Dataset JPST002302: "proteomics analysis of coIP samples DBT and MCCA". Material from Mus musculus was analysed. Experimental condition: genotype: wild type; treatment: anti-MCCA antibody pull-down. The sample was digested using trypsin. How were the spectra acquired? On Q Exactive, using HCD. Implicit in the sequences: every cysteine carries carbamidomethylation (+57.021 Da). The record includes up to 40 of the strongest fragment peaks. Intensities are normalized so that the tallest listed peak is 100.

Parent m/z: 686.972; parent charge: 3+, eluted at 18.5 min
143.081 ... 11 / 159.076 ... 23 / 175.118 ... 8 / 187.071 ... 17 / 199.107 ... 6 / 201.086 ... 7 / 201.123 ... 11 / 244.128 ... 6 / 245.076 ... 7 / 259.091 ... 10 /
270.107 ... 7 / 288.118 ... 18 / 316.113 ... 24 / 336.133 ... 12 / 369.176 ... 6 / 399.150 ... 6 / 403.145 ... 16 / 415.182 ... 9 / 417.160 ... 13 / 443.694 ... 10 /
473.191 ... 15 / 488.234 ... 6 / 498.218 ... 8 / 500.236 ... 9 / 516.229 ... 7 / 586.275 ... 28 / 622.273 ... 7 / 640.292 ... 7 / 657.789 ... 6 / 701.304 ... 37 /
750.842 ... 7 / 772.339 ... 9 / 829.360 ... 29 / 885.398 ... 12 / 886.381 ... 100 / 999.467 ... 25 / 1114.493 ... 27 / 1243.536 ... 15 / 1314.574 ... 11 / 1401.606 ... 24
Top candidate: unidentified